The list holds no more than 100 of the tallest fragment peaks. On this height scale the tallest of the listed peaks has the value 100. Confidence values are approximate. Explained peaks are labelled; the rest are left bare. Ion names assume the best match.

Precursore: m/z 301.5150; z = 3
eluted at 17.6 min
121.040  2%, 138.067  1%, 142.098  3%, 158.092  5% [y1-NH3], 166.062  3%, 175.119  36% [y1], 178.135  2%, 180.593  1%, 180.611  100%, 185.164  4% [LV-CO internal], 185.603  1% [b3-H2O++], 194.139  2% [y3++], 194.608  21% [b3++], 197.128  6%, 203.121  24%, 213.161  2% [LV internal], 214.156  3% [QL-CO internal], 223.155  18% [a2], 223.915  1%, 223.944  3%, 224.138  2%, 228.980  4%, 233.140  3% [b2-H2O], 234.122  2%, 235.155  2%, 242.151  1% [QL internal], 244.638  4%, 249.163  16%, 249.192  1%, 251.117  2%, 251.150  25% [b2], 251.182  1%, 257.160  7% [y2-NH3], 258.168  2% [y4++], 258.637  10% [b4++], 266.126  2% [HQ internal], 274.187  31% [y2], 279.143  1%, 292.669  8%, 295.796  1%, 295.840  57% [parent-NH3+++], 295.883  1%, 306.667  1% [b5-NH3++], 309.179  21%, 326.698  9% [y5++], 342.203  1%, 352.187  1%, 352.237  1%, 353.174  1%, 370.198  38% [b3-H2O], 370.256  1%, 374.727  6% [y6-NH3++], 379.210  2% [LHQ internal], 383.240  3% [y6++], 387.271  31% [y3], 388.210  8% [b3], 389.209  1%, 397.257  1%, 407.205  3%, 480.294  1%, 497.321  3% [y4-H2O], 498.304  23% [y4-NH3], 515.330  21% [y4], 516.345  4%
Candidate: HLHQLVR, 99%
Modifications: none; Molecular formula: C40H67N15O9; Precursor mass error: -1.6 ppm; Explained intensity: 62%; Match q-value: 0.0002; Precursor neutral mass: 901.523 Da

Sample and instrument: Experimental condition: organism: Metallosphaera javensis and Candidatus Micrarchaeota ARM-1; material: whole cells; treatment: co-culture with symbiont ARM-1. Proteolysis: trypsin. The instrument was Orbitrap Exploris 480, and the fragmentation method was HCD.